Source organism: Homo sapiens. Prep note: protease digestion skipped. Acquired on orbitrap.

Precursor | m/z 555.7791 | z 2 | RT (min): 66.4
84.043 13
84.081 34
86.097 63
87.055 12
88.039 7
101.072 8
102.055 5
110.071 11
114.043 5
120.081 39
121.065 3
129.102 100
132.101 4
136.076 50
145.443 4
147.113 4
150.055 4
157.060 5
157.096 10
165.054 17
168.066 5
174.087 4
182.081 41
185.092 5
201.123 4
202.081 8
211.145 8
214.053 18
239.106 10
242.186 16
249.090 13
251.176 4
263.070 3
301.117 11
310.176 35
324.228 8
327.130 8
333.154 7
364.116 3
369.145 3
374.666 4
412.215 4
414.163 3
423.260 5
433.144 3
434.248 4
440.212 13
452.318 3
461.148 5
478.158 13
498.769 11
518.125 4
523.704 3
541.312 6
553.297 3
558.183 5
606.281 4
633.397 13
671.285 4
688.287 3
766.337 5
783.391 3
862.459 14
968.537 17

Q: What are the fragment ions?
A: 84.081 is Imm-K-NH3, 86.097 is Imm-L/I, 87.055 is Imm-N, 88.039 is Imm-D, 136.076 is Imm-Y, 182.081 is y1, 185.092 is b2-CH4SO, 249.090 is b2, 310.176 is y2, 324.228 is internal-PLL, 327.130 is internal-DNP, 364.116 is b3, 414.163 is b4-CH4SO, 423.260 is y3, 440.212 is internal-DNPL, 478.158 is b4, 558.183 is b5-NH3, 633.397 is y5, 862.459 is y7

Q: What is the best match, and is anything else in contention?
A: TM[Oxidation]DNPLLKY
How sure: confident

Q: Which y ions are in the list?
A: y1, y2, y3, y5 and y7.